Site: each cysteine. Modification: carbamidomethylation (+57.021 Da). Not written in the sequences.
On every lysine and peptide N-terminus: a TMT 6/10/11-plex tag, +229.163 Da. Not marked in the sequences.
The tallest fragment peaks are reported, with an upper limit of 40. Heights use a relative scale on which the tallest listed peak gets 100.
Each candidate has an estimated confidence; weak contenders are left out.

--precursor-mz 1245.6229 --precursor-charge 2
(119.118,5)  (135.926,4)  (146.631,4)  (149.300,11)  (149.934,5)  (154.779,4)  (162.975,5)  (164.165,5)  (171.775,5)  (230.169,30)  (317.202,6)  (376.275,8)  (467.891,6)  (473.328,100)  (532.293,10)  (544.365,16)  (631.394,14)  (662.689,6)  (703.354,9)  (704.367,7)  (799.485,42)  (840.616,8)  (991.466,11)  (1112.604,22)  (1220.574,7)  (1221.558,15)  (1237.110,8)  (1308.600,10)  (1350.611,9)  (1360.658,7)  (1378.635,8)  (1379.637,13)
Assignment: SSQGNSSNTQSAPSEPASAPK - secure
Precursor mass error: -3.5 ppm; Explained intensity: 73%; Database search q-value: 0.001; From protein: Protein kinase C binding protein 1 (Zmynd8, Q80Y82); Residues: 1121-1141; Organism: Mus musculus; Order not shown by the fragments: S2-Q3, G4-N5, S6-N8, T9-Q10, S11-A12, P13-E15, P16-A17
Annotation: 230.169 cleaved tag, 317.202 b(1), 376.275 y(1), 473.328 y(2), 532.293 b(3), 544.365 y(3), 631.394 y(4), 703.354 b(5), 799.485 y(6), 991.466 b(8), 1112.604 y(9), 1220.574 b(10), 1237.110 parent-NH3^2+, 1378.635 b(12), 1379.637 b(12) iso1

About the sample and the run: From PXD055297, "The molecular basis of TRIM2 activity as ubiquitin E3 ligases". Species in the dataset: Homo sapiens and Mus musculus. Sample conditions: method: TMT isobaric labelling, high pH reversed-phase fractionation, nanoLC-MS/MS DDA; fraction: fraction 7. The proteins were cleaved with trypsin. Fragmentation was carried out by HCD.